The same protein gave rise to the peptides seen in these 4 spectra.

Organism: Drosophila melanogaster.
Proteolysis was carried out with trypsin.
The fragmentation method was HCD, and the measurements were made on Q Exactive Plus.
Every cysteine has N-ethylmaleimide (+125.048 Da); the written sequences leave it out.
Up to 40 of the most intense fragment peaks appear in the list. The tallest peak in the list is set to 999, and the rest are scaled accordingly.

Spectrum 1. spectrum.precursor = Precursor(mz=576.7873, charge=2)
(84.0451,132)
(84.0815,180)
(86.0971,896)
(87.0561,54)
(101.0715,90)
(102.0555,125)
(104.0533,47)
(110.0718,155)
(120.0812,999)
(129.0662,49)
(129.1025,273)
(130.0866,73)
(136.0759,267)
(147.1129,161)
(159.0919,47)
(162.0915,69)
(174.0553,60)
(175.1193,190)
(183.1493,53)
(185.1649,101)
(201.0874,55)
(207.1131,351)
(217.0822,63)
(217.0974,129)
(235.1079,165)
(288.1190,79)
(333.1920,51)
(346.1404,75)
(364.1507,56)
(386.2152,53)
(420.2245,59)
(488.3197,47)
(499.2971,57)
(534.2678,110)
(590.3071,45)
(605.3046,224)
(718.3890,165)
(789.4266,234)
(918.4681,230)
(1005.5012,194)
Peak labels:
mz,ion
147.11,y1
333.19,y2
420.22,y3
534.27,y4
605.30,y5
718.39,y6
789.43,y7
918.47,y8
1005.50,y9
235.11,b2
364.15,b3
129.10,y1-H2O
130.09,y1-NH3
386.22,y7-H2O++
217.10,b2-H2O
346.14,b3-H2O
207.11,a2
201.09,int EA
217.08,int SE
288.12,int SEA
84.05,immonium E-H2O
84.08,immonium K-NH3
86.10,immonium L/I
87.06,immonium N
102.06,immonium E
120.08,immonium F
159.09,immonium W
Peptide call: FSEALANSWK (confidence 0.99)

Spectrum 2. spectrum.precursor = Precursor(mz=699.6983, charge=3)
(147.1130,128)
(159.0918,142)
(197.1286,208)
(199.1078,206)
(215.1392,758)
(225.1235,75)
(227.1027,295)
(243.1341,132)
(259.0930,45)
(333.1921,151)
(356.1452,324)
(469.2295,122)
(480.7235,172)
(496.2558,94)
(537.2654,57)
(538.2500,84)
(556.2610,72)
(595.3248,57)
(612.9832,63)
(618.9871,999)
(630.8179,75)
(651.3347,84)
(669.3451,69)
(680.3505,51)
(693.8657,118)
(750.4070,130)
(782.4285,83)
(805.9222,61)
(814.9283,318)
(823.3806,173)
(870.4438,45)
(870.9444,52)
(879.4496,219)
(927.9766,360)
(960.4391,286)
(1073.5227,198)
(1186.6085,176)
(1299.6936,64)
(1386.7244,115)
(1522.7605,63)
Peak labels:
mz,ion
147.11,y1
333.19,y2
496.26,y3
595.32,y4
823.38,y5
960.44,y6
480.72,y6++
1073.52,y7
537.27,y7++
1186.61,y8
1299.69,y9
1386.72,y10
693.87,y10++
750.41,y11++
814.93,y12++
879.45,y13++
927.98,y14++
618.99,y14+++
243.13,b2
469.23,b4
805.92,y12-H2O++
870.44,y13-H2O++
870.94,y13-NH3++
225.12,b2-H2O
215.14,a2
199.11,int PE-CO
227.10,int PE
259.09,int EE
356.15,int PEE
556.26,int PEELS
669.35,int PEELSI
159.09,immonium W
Peptide call: ELPEELSILLHCVYWK (confidence 0.99)

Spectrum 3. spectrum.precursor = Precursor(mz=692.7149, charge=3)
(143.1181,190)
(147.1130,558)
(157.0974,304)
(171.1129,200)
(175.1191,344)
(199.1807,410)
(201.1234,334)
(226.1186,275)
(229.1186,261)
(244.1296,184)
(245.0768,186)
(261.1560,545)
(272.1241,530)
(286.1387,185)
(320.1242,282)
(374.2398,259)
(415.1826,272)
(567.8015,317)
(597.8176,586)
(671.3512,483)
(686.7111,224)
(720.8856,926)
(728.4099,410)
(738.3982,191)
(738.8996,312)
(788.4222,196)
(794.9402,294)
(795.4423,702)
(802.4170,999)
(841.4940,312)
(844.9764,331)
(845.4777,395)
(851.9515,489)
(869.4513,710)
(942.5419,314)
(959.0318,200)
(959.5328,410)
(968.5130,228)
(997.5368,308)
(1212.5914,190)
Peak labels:
mz,ion
147.11,y1
261.16,y2
374.24,y3
997.54,y8
567.80,y9++
728.41,b6
841.49,b7
942.54,b8
597.82,b10++
671.35,b11++
720.89,b12++
802.42,b13++
851.95,b14++
244.13,y2-NH3
686.71,precursor-H2O+++
Peptide call: ERVPFVLTHDFVYVINK (confidence 0.99)

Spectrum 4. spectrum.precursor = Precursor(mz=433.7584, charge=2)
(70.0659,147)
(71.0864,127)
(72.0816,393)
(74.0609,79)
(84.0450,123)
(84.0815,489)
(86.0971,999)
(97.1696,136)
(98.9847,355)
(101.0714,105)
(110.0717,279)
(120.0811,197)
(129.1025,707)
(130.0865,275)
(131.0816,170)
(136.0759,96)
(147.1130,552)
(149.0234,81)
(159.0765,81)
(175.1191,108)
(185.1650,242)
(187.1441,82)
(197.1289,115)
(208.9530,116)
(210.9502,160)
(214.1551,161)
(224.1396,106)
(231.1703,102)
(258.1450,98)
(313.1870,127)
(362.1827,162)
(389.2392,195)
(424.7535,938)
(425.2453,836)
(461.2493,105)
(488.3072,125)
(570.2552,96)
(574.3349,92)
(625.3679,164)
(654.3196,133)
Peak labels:
mz,ion
147.11,y1
389.24,y3
488.31,y4
625.37,y5
313.19,y5++
129.10,y1-H2O
130.09,y1-NH3
258.15,y2-H2O
224.14,b2-H2O
362.18,b3-NH3
461.25,b4-NH3
574.33,b5-NH3
101.07,a1
214.16,a2
424.75,precursor-H2O++
425.25,precursor-NH3++
72.08,immonium V
84.05,immonium E-H2O
84.08,immonium K-NH3
86.10,immonium L/I
110.07,immonium H
Peptide call: QLHVLEK (confidence 0.99)

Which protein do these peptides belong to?
phosphatidylinositol 3-kinase (Pi3K92E, H1ZY88).

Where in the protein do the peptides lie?
ELPEELSILLHCVYWK (588-603), QLHVLEK (732-738), ERVPFVLTHDFVYVINK (971-987), FSEALANSWK (1063-1072).

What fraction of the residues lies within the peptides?
That is 50 of 1088 residues, so 5%.